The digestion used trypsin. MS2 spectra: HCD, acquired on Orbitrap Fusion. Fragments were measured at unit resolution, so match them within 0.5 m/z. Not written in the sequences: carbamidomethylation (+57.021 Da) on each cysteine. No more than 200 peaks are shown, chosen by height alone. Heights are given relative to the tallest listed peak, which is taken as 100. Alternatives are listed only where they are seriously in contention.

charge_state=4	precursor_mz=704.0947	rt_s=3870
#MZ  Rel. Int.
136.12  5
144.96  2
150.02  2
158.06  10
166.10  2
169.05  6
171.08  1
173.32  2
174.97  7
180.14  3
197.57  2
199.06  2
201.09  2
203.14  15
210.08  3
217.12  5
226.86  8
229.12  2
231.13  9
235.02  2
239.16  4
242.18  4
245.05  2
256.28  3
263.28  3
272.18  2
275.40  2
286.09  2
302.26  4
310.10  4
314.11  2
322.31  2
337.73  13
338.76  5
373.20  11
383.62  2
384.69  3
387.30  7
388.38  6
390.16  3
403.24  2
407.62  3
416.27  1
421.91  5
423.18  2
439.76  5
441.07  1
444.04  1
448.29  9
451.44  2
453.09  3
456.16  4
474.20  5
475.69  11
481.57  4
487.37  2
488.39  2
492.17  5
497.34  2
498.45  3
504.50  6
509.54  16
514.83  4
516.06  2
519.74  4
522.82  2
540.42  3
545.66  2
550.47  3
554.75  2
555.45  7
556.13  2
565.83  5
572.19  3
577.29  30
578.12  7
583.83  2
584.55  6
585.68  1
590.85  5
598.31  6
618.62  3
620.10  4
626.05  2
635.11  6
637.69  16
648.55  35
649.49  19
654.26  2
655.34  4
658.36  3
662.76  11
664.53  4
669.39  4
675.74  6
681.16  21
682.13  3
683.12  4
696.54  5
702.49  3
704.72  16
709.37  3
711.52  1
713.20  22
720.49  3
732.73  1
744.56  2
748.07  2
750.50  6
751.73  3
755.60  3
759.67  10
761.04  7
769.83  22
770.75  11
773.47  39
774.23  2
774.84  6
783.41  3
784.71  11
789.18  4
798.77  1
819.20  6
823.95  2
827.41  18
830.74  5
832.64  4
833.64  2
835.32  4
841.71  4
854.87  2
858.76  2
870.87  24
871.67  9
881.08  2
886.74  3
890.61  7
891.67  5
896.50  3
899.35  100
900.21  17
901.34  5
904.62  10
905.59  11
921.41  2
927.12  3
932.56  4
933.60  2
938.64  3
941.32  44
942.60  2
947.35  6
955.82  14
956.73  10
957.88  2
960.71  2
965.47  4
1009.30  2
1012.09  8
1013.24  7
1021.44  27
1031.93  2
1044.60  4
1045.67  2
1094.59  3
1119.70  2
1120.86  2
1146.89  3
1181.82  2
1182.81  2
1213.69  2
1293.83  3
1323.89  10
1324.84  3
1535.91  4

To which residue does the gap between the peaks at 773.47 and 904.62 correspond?
Spacing 131.15 -> methionine (M), residue mass 131.04.

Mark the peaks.
Imm-Y	136.12
y1-NH3	158.06
b6^2	337.73
b4	448.29
y13^3	475.69
b9^2	509.54
b5	577.29
b5 13C	578.12
y18^3	637.69
y12^2	648.55
y19^3	681.16
y13^2	713.20
b14^2	759.67
y14^2	769.83
b7	773.47
y16^2	870.87
y17^2	899.35
b8	904.62
y18^2	955.82
y19^2 or y9-NH3	1021.44

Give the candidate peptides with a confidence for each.
- RAGYEPVMLGSDLEGEAREVAAEHAR	secure, 99%